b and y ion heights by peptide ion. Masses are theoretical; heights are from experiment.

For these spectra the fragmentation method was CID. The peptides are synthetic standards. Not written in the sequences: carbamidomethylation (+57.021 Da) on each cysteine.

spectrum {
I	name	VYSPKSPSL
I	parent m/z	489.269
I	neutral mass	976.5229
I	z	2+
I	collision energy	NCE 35
#Peak m/z	I(rel)	label
219.134	5	y2
263.139	41	b2
314.687	2	y6++
316.187	2	y3
331.679	7	b6++
350.171	27	b3
358.203	10	y7++
380.205	2	b7++
403.219	10	y4
423.721	12	b8++
439.735	4	y8++
447.224	2	b4
531.314	2	y5
575.319	3	b5
628.366	39	y6
715.398	100	y7
759.404	2	b7
846.436	7	b8
878.462	1	y8
}

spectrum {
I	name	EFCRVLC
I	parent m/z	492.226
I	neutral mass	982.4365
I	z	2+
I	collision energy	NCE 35
#Peak m/z	I(rel)	label
179.048	100	y1
277.118	5	b2
292.133	46	y2
354.170	5	y5++
391.201	7	y3
403.205	3	b6++
427.704	7	y6++
437.149	2	b3
547.302	14	y4
593.250	5	b4
692.318	12	b5
707.333	15	y5
805.403	32	b6
}

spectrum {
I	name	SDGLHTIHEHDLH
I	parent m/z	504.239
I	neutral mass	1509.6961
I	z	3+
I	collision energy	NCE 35
#Peak m/z	I(rel)	label
156.077	18	y1
203.066	8	b2
260.088	13	b3
261.127	4	y4++
269.161	52	y2
325.648	4	y5++
373.172	4	b4
384.188	19	y3
394.178	19	y6++
431.214	35	b8++
450.720	6	y7++
495.736	14	b9++
510.231	3	b5
521.247	30	y4
564.265	5	b10++
569.773	39	y9++
611.278	4	b6
621.779	100	b11++
626.315	6	y10++
650.289	9	y5
654.826	72	y11++
678.321	47	b12++
712.339	9	y12++
724.362	4	b7
787.348	4	y6
861.421	5	b8
900.432	1	y7
990.464	3	b9
1001.480	1	y8
}

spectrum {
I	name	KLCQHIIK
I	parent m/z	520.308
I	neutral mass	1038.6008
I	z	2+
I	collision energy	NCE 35
#Peak m/z	I(rel)	label
147.113	2	y1
242.186	15	b2
260.197	28	y2
334.171	7	b5++
373.281	15	y3
390.713	64	b6++
399.718	7	y6++
402.217	4	b3
447.255	59	b7++
456.260	55	y7++
510.340	26	y4
530.276	2	b4
638.398	16	y5
667.334	33	b5
780.419	90	b6
798.429	68	y6
893.503	100	b7
911.513	80	y7
}

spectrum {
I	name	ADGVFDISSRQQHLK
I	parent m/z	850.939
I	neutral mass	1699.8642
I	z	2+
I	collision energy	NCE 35
#Peak m/z	I(rel)	label
260.197	2	y2
343.161	2	b4
397.256	3	y3
490.230	2	b5
525.314	1	y4
548.815	10	y9++
588.786	1	b11++
605.257	5	b6
606.328	4	y10++
653.373	4	y5
679.862	8	y11++
718.341	3	b7
721.345	33	b13++
729.397	1	y12++
757.907	100	y13++
777.887	40	b14++
805.373	6	b8
809.474	4	y6
815.421	3	y14++
896.506	4	y7
983.538	14	y8
1048.506	5	b10
1096.622	14	y9
1176.564	4	b11
1211.649	5	y10
1304.623	12	b12
1358.718	5	y11
1441.682	5	b13
}

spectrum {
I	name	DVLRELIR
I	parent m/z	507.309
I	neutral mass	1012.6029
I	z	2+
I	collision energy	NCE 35
#Peak m/z	I(rel)	label
175.119	9	y1
215.103	3	b2
288.203	2	y2
343.719	1	y5++
400.261	4	y6++
401.287	8	y3
449.795	100	y7++
484.288	3	b4
530.330	8	y4
613.330	6	b5
726.414	9	b6
839.499	18	b7
}

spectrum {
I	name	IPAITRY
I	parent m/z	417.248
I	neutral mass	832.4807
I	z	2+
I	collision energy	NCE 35
#Peak m/z	I(rel)	label
182.081	3	y1
211.144	5	b2
282.181	3	b3
326.711	3	b6++
360.706	100	y6++
395.265	2	b4
439.230	6	y3
552.314	5	y4
623.351	19	y5
652.414	2	b6
720.404	10	y6
}

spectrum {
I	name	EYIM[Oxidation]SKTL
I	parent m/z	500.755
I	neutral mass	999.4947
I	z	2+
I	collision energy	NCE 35
#Peak m/z	I(rel)	label
233.150	47	y2
293.113	11	b2
298.160	3	y5++
354.702	47	y6++
361.245	29	y3
384.683	2	b6++
406.197	6	b3
435.207	31	b7++
436.233	12	y7++
448.277	100	y4
553.233	5	b4
595.312	59	y5
640.265	3	b5
708.396	26	y6
768.360	24	b6
869.407	22	b7
871.459	1	y7
}

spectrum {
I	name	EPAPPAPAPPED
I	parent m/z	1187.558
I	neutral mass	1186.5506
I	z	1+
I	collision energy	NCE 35
#Peak m/z	I(rel)	label
360.140	3	y3
457.193	50	y4
563.282	3	b6
625.283	30	y6
696.320	2	y7
731.372	12	b8
793.373	3	y8
828.425	2	b9
890.425	100	y9
961.463	18	y10
1054.520	6	b11
1058.515	1	y11
}

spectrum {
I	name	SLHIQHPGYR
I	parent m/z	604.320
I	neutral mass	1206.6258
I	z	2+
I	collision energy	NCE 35
#Peak m/z	I(rel)	label
290.166	2	b5++
338.182	28	y2
379.191	2	y6++
395.204	2	y3
435.733	3	y7++
451.266	14	b4
492.257	43	y4
504.262	100	y8++
560.804	6	y9++
579.325	16	b5
629.315	36	y5
716.384	21	b6
757.374	51	y6
813.437	1	b7
870.458	37	y7
1007.517	3	y8
1033.521	3	b9
}

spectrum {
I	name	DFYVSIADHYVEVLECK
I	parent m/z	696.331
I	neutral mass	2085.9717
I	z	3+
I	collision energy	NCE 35
#Peak m/z	I(rel)	label
263.103	9	b2
307.143	2	y2
389.194	2	y6++
426.166	15	b3
436.186	13	y3
438.728	8	y7++
520.260	1	y8++
524.740	3	b9++
525.234	11	b4
549.270	14	y4
588.790	4	y9++
606.272	6	b10++
612.266	5	b5
646.303	11	y10++
648.339	22	y5
655.806	22	b11++
681.822	27	y11++
720.328	15	b12++
725.350	3	b6
738.364	10	y12++
769.862	24	b13++
777.381	23	y6
781.880	53	y13++
796.388	5	b7
826.404	31	b14++
831.414	59	y14++
876.450	3	y7
890.925	5	b15++
911.415	3	b8
912.945	100	y15++
970.940	8	b16++
1039.513	2	y8
1048.473	4	b9
1211.537	8	b10
1310.605	2	b11
1439.648	2	b12
1538.716	1	b13
}

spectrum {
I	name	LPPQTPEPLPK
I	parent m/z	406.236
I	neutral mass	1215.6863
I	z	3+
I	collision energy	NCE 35
#Peak m/z	I(rel)	label
211.144	18	b2
227.655	53	y4++
244.166	12	y2
340.703	6	y6++
357.250	12	y3
454.302	100	y4
455.256	29	y8++
680.398	6	y6
}

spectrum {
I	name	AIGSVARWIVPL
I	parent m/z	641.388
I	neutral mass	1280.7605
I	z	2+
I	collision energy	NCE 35
#Peak m/z	I(rel)	label
229.155	40	y2
328.223	12	y3
329.182	2	b4
427.766	3	y7++
477.780	2	b9++
527.314	8	b10++
575.840	6	b11++
627.386	1	y5
655.389	1	b7
783.488	2	y6
841.468	1	b8
854.525	3	y7
954.552	24	b9
1053.620	100	b10
}

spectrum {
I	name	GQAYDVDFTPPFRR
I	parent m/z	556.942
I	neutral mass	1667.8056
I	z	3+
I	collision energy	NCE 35
#Peak m/z	I(rel)	label
186.087	5	b2
257.124	3	b3
336.701	2	y5++
460.759	4	y7++
518.272	6	y8++
567.806	6	y9++
625.320	9	y10++
706.852	21	y11++
742.370	100	y12++
}